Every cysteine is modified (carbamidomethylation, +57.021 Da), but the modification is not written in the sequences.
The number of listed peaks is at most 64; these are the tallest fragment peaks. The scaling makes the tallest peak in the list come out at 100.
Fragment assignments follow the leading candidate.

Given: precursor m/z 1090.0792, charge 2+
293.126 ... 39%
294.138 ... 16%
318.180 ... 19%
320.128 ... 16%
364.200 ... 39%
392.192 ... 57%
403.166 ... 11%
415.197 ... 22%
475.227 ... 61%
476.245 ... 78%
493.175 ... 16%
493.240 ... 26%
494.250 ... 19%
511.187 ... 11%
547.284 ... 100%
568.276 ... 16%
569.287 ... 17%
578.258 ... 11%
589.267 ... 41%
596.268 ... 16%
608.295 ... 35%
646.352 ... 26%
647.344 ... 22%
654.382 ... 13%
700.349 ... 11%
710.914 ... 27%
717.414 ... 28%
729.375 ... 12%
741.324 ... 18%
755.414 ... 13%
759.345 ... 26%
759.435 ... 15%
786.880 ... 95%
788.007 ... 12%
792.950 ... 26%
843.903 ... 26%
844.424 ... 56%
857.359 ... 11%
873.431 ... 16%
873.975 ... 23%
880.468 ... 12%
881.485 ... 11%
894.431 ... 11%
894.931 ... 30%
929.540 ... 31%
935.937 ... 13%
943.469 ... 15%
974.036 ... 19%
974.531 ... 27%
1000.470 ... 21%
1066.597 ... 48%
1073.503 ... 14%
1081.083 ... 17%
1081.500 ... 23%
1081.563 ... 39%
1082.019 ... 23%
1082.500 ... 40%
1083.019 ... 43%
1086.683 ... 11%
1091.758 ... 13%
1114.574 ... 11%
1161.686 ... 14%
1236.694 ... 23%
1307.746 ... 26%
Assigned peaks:
318.180 → y3
320.128 → b3
415.197 → b4-H2O
476.245 → y5
547.284 → y6
568.276 → a5
578.258 → b5-H2O
596.268 → b5
646.352 → y7
654.382 → y14^2
710.914 → y15^2
741.324 → b6-H2O
759.345 → b6
759.435 → y8
873.975 → y17^2
929.540 → y10
943.469 → b8
974.036 → y19^2
974.531 → y19^2 isotope
1000.470 → b9
1066.597 → y11
1081.083 → precursor-H2O^2
1081.563 → precursor-NH3^2
1161.686 → y12-H2O
1236.694 → y13
1307.746 → y14
Sequence: MTSLYYLAGLHGLLVAGTGNK
Assignment confidence: 0.50
Not ruled out: MTSLYYLAGIHGLLVAGTGNK - 0.50
I/L variants: identical fragment masses.
Measured neutral mass: 2178.144 Da

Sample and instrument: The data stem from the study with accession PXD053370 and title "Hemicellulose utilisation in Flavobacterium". Organism of origin: Flavobacterium sp. F52. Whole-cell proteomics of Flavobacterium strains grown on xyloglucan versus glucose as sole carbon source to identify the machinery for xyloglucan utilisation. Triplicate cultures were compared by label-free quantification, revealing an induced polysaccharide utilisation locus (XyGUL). The sample: material: whole cells; medium: minimal A medium with glucose. Enzymatic digestion was performed using trypsin. What were the spectra measured on? Orbitrap Fusion.